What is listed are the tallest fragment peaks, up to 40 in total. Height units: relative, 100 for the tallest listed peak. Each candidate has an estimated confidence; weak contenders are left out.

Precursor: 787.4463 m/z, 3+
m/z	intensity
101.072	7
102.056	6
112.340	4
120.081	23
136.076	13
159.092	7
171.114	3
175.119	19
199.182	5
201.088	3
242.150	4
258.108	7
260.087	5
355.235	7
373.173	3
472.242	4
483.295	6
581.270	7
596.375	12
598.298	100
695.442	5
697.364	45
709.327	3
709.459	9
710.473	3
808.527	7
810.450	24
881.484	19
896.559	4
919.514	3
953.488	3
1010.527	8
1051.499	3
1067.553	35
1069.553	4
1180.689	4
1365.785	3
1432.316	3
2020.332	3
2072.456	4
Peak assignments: 101.072 [Q immonium]; 102.056 [E immonium]; 136.076 [Y immonium]; 171.114 [internal IG]; 175.119 [y1]; 199.182 [a2]; 201.088 [internal EA]; 242.150 [internal LQ]; 258.108 [internal GEA]; 260.087 [internal SGD]; 355.235 [b3]; 373.173 [internal SGDL]; 483.295 [b4]; 581.270 [y4-17]; 596.375 [b5]; 598.298 [y4]; 697.364 [y5]; 709.459 [b6]; 808.527 [b7]; 810.450 [y6]; 881.484 [y7]; 1010.527 [y8]; 1067.553 [y9]; 1180.689 [b11]
Match: ILQQLIVSGDLIGEALVPYYR
Estimated probability: 99%
Lower-ranked matches: n/a
Mods: none | Monoisotopic mass: 2359.3151 Da | Error: +0.8 ppm | Source protein: Uncharacterized protein (Tb03.48O8.610, Q582U4) | Location: 212-232 | Precursor neutral mass: 2359.317 Da | Residues the ladder does not order: I1-Q3, S8-L11, P18-Y20

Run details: Biological source: Trypanosoma brucei. Conditions of this sample: material: cells; time: bloodstream form. Digestion: trypsin. MS used: Q Exactive. Peaks come from MaxQuant's processed lists, in which most multiply charged fragments are given as 1+.